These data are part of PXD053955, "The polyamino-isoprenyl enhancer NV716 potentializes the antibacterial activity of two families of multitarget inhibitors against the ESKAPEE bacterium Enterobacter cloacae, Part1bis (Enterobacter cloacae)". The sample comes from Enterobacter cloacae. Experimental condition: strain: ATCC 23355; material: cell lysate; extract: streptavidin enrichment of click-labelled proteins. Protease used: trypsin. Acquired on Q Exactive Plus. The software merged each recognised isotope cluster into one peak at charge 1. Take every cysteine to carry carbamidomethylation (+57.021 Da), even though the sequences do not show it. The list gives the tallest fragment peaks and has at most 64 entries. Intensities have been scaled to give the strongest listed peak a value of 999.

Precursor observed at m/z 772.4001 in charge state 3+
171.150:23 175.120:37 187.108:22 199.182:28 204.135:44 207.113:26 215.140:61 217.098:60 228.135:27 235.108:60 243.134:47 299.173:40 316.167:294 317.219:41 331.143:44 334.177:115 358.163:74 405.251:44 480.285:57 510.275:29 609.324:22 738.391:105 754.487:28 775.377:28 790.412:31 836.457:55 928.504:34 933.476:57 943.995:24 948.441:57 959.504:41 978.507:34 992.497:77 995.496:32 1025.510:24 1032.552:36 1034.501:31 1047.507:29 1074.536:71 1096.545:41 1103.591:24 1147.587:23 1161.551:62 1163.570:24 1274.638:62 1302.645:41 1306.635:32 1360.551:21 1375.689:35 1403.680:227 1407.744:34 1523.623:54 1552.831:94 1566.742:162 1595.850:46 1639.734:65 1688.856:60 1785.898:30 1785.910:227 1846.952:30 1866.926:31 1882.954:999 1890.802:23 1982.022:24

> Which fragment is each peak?
y2-17	187.11
y2	204.14
a2	207.11
LE-28 internal	215.14
b2-18	217.10
QV internal	228.14
b2	235.11
LE internal	243.13
b3-18	316.17
y3	317.22
GIC internal	331.14
b3	334.18
y4	480.29
y5	609.32
y7	836.46
y17-17(2+)	933.48
y15	1688.86
y16	1785.90
y17	1882.95
y18	1982.02

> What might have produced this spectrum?
- FSVVPPGTGICHQVNLEYLGK [99%]

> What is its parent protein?
Aconitate hydratase (acnA, A0AA42R196), residues 170 to 190 (other genes whose proteins hold it: 3).

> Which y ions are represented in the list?
y2, y3, y4, y5, y7, y15, y16, y17 and y18.

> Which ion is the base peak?
m/z 1882.954 is y17: the last 17 residues (PPGTGICHQVNLEYLGK), charge 1+.